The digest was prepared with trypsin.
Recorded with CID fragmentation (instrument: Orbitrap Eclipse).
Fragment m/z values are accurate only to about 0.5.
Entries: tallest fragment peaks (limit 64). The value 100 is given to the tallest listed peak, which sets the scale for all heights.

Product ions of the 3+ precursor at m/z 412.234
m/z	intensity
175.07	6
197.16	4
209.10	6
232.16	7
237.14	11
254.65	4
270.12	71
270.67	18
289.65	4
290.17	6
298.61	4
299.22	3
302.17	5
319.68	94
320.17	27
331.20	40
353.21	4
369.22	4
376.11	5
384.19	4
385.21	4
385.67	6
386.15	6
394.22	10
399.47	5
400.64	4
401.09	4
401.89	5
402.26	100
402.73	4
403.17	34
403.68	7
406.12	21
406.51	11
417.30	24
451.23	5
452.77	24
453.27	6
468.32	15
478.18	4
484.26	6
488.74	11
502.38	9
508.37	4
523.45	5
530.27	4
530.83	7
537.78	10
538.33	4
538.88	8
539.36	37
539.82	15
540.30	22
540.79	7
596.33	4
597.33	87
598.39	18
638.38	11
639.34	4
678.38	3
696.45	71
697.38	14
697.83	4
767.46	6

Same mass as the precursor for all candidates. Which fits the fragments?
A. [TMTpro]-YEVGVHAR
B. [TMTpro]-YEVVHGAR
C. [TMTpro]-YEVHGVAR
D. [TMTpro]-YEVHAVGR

Candidate D, [TMTpro]-YEVHAVGR. Number of matched b and y ions: 11 for A, 11 for B, 13 for C and 17 for D.

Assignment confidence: high, 99%
Assigned peaks:
  175.07 y1
  232.16 y2
  270.12 y5^2+
  319.68 y6^2+
  331.20 y3
  384.19 y7^2+
  402.26 y4
  406.51 precursor-18^3+
  417.30 b4^2+
  452.77 b5^2+
  468.32 b1
  502.38 b6^2+
  530.83 b7^2+
  539.36 y5
  597.33 b2
  598.39 b2 M+1
  638.38 y6
  639.34 y6 M+1
  678.38 b3-18
  696.45 b3
  697.38 b3 M+1
  767.46 y7